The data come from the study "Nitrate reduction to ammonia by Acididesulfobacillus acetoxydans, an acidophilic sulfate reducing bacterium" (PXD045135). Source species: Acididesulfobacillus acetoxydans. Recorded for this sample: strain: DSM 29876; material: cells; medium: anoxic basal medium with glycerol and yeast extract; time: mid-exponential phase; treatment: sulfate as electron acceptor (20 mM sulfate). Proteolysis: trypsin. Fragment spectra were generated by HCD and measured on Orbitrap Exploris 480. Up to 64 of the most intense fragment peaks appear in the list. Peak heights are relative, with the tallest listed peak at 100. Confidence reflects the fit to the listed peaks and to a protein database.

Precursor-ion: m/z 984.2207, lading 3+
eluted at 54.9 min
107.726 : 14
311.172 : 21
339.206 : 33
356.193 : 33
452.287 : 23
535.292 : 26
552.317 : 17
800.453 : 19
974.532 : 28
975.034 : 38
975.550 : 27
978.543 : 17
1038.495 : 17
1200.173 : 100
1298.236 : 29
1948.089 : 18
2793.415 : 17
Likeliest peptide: LGANPVPIQLPIGVEDSFKGIVDLVTMK, 60%
Measured neutral mass: 2949.640 Da
Ions assigned:
ion	m/z
y22++	1200.173
y18++ M+1	975.034
b4+	356.193
internal PIQ	339.206
y24++	1298.236
y18++	974.532
y9+	975.550
b6-NH3+	535.292
internal PIQL	452.287
internal NPV	311.172
b6+	552.317
prec-NH3+++	978.543